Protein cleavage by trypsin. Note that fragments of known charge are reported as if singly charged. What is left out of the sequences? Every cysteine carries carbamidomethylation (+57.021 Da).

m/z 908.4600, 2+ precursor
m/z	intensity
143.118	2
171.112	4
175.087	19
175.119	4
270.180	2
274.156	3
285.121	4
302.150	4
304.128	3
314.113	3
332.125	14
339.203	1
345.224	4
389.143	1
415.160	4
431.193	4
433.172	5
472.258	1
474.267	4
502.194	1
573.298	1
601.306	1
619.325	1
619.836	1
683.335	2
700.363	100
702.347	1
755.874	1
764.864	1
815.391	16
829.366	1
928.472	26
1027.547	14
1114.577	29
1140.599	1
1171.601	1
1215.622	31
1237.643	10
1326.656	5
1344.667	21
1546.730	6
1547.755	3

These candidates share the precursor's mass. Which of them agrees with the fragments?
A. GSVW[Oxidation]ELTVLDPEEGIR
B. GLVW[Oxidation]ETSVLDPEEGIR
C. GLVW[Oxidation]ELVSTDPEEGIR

Answer: B
For the b and y ions, the match counts are 7 for A, 16 for B and 12 for C.

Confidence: 0.90
Ion assignments:
- y6, 700.363
- y11, 1215.622
- y10, 1114.577
- y8, 928.472
- y12, 1344.667
- y7, 815.391
- int. W[Oxidation]E, 332.125
- y9, 1027.547
- y13, 1546.730
- y12-H2O, 1326.656
- int. W[Oxidation]ET, 433.172
- y1, 175.119
- y3, 345.224
- int. VW[Oxidation], 302.150
- int. VW[Oxidation]E, 431.193
- int. W[Oxidation]ET-H2O, 415.160
- y4, 474.267
- b2, 171.112
- int. W[Oxidation]E-H2O, 314.113
- int. W[Oxidation]E-CO, 304.128
- int. VW[Oxidation]-CO, 274.156
- y6-NH3, 683.335
- b3, 270.180
- a2, 143.118
- b4, 472.258
- y13-H2O^2, 764.864
- b6, 702.347
- b5, 601.306